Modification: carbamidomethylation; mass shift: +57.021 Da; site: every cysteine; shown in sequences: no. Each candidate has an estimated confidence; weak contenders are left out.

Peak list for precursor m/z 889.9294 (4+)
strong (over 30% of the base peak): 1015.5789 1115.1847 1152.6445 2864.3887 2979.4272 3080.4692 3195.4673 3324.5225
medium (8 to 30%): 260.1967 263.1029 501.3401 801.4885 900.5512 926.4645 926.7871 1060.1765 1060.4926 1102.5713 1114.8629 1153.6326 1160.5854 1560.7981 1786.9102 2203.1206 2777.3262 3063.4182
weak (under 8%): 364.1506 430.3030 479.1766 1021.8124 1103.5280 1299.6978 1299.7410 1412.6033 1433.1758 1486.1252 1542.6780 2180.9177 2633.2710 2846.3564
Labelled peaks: {"y2": 260.1967, "internal FD": 263.1029, "internal FDT": 364.1506, "y4": 430.3030, "internal FDTD": 479.1766, "y5": 501.3401, "y8": 801.4885, "y9": 900.5512, "y25(3+)": 926.4645, "y10": 1015.5789, "y19(2+)": 1102.5713, "y30(3+)": 1114.8629, "y11": 1152.6445, "y12": 1299.6978, "y14": 1560.7981, "y16": 1786.9102, "y23": 2633.2710, "y25": 2777.3262, "y26-H2O": 2846.3564, "y26": 2864.3887, "y27": 2979.4272, "y28-NH3": 3063.4182, "y28": 3080.4692, "y29": 3195.4673, "y30-H2O": 3324.5225}
Leading candidate: TLFDTDSGSSNLDFRNPENFFHDVNSVAGLLK (confident, 99%)
PTMs: none | Formula: C157H234N42O53 | Share of listed intensity explained: 78% | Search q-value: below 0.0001 | Protein: RhoGAP group protein (SMACR_01245, A0A8S8ZDK2) | Position in protein: 596-627 | Taxon: Sordaria macrospora

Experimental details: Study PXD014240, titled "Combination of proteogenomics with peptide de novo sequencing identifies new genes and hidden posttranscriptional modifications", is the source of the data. The sample was sourced from Sordaria macrospora. Protein digestion was performed with trypsin.